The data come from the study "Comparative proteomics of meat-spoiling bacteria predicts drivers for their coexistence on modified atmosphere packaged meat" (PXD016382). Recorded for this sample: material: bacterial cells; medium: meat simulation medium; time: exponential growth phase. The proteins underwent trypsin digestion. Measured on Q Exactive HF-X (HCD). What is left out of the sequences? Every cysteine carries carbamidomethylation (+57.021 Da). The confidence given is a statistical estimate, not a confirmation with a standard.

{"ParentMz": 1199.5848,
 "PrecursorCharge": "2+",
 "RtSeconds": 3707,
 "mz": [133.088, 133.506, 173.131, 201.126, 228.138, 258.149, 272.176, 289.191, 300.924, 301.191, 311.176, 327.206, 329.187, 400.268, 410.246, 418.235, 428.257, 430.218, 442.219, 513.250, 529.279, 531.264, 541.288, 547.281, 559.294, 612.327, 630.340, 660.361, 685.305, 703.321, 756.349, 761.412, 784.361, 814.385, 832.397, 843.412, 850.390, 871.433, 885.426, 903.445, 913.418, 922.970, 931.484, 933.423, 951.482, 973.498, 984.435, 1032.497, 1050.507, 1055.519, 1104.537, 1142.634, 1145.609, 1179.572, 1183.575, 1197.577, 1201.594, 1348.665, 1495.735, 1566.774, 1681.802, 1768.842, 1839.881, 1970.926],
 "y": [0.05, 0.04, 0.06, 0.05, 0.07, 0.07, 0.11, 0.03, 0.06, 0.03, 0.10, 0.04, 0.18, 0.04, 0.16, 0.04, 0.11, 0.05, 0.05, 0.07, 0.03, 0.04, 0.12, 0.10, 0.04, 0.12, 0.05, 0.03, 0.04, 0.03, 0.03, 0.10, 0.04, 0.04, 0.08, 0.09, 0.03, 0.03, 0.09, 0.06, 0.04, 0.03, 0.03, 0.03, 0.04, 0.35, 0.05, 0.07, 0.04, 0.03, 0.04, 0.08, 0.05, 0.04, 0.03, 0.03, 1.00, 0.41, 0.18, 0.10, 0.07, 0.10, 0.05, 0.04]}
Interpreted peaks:
  289.191 y3 +AAK
  418.235 y4 +E
  547.281 y5 +E
  660.361 y6 +I
  761.412 y7 +T
  973.498 y9 +PD
  1104.537 y10 +M
  1201.594 y11 +P
  1348.665 y12 +F
  1495.735 y13 +F
  1566.774 y14 +A
  1681.802 y15 +D
  1768.842 y16 +S
  1839.881 y17 +A
  1970.926 y18 +M
  201.126 b2 +TV
  258.149 b3 +G
  329.187 b4 +A
  428.257 b5 +V
  559.294 b6 +M
  630.340 b7 +A
  832.397 b9 +SD
  903.445 b10 +A
  1050.507 b11 +F
  1197.577 b12 +F
  1183.575 y11-H2O
  311.176 b4-H2O
  410.246 b5-H2O
  541.288 b6-H2O
  612.327 b7-H2O
  814.385 b9-H2O
  885.426 b10-H2O
  1032.497 b11-H2O
  1179.572 b12-H2O
  173.131 a2
  301.191 a4
  228.138 int(VGA)
  327.206 int(VGAV)
Potential peptides:
1. TVGAVMASDAFFPMPDTIEEAAK (prob. 0.99)
Mods: none
Theoretical neutral mass: 2397.1232 Da
Matched intensity: 78%
Neutral mass: 2397.155 Da
Order not shown by the fragments: T1-V2, P15-D16, A21-K23